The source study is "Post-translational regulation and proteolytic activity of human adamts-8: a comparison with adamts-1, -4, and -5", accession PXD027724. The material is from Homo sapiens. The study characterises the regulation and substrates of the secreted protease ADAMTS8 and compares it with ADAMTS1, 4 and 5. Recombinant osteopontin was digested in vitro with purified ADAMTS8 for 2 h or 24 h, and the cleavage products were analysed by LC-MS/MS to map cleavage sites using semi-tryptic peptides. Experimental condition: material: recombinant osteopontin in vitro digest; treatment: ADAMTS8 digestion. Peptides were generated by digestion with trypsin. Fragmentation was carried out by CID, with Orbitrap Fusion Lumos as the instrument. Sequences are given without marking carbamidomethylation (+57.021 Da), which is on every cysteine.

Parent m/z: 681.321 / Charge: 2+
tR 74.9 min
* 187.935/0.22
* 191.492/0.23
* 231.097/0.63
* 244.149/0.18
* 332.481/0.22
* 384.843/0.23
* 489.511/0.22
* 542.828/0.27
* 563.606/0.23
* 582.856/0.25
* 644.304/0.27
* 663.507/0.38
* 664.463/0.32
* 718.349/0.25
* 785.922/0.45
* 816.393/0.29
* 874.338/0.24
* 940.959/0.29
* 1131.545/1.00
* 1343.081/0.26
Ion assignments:
231.097,y(2)+ +PD
644.304,y(5)+ +WLN
816.393,y(7)+ +AT
718.349,b(7)+
1131.545,b(10)+ +WLN
Interpretation: YPDAVATWLNPD
P(correct): 70%
Not ruled out: none of these (prob. 30%)